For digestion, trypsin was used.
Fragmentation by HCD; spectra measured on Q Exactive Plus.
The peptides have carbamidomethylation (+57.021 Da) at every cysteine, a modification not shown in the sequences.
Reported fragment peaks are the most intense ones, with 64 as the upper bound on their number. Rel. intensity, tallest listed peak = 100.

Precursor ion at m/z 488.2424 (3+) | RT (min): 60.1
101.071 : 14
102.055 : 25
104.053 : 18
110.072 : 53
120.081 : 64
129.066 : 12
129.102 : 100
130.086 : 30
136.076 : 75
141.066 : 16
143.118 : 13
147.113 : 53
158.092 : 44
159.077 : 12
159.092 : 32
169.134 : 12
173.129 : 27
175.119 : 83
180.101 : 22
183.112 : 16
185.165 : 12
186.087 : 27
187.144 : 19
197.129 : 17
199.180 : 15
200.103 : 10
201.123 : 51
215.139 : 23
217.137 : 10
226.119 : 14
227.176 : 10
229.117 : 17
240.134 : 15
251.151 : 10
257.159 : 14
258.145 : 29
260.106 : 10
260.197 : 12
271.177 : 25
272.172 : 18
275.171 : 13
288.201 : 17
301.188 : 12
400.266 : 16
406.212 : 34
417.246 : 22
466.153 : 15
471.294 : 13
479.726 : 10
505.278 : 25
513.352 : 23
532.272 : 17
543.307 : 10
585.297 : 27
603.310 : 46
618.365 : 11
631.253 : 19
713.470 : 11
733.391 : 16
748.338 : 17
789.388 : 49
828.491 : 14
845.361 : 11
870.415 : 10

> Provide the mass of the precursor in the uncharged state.
1461.705 Da, the result of (m/z minus 1.00728) times 3.

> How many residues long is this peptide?
12 residues.

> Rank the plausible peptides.
DKEEEVDLVMQK, 99%

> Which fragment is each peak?
y1-H2O at 129.102; y1 at 147.113; y3 at 406.212; y1-NH3 at 130.086; y2-NH3 at 258.145; immonium E at 102.055; y4 at 505.278; b5 at 631.253; immonium M at 104.053; y6 at 733.391; immonium Q at 101.071; y2-H2O at 257.159; b2-H2O at 226.119; y2 at 275.171; y5 at 618.365; b7 at 845.361; b8^2 at 479.726
Likely interfering peptide: NAWADIER, 2+, precursor 487.74. Ions: y1 at 175.119; b2 at 186.087; y3 at 417.246; y4 at 532.272; y5 at 603.310; y6 at 789.388